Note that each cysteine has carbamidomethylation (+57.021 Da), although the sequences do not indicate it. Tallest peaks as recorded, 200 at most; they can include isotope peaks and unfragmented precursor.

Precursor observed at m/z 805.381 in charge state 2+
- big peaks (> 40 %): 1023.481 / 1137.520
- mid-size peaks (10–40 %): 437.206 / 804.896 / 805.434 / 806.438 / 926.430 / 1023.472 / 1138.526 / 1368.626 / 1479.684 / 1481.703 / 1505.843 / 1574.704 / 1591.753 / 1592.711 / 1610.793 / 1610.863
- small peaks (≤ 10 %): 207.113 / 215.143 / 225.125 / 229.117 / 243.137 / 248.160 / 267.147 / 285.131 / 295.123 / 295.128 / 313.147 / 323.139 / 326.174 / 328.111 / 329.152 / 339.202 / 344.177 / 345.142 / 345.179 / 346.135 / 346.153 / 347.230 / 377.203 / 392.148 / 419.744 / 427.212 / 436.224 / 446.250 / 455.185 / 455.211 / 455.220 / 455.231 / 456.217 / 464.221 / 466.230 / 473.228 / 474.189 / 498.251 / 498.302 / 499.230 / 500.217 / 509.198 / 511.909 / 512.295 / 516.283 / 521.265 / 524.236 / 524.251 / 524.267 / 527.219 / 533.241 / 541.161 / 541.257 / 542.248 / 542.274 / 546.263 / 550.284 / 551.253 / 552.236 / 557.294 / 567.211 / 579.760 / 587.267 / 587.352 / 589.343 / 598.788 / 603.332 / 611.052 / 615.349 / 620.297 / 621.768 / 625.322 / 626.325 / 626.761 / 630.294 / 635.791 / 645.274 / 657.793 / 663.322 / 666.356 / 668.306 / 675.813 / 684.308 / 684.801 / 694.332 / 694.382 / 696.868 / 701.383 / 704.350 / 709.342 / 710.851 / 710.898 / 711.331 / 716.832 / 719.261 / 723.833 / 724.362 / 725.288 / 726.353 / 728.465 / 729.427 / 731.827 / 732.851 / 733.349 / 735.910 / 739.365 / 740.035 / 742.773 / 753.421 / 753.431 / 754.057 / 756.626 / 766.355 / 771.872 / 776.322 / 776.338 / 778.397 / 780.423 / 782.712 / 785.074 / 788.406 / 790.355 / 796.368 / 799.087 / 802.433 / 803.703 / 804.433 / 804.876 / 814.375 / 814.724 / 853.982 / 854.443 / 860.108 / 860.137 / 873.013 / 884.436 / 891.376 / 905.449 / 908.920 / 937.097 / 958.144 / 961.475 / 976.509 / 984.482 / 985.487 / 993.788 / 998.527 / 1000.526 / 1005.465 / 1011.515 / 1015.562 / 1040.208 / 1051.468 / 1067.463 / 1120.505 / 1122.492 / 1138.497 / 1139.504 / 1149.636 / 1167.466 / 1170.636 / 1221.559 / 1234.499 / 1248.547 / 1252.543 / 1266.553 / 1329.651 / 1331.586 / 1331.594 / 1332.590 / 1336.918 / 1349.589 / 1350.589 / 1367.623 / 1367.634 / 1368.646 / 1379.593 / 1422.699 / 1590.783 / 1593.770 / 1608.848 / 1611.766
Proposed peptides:
1. Q(+0.98)LTENPWDTFETK (0.80)
2. QLTENPWDTFETK as its M+1 isotope (0.20)
Measured neutral mass: 1608.747 Da
Explained peaks for the leading candidate: 215.14: a(2), 225.13: b(2)-H2O, 243.14: b(2), 248.16: y(2), 326.17: b(3)-H2O, 344.18: b(3), 345.14: int(TEN), 377.20: y(3), 455.21: b(4)-H2O, 456.22: b(4)-H2O 13C, 473.23: b(4), 500.22: int(PWDT), 524.27: y(4), 587.27: b(5), 625.32: y(5), 626.33: y(5) 13C, 684.31: b(6), 776.32: int(PWDTFE), 796.37: parent-H2O^2, 926.43: y(7), 1005.47: y(8)-H2O, 1023.48: y(8), 1120.51: y(9)-NH3, 1137.52: y(9), 1138.53: y(9) 13C, 1248.55: y(10)-H2O, 1266.55: y(10), 1349.59: y(11)-H2O, 1350.59: y(11)-H2O 13C, 1367.62: y(11)

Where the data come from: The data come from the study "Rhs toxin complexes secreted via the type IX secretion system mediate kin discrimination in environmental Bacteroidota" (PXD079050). The sample was obtained from Chryseobacterium nematophagum. Conditions of this sample: material: culture supernatant (secreted proteins); time: overnight culture; extract: TCA precipitation. Proteolysis: trypsin. Acquired on timsTOF HT.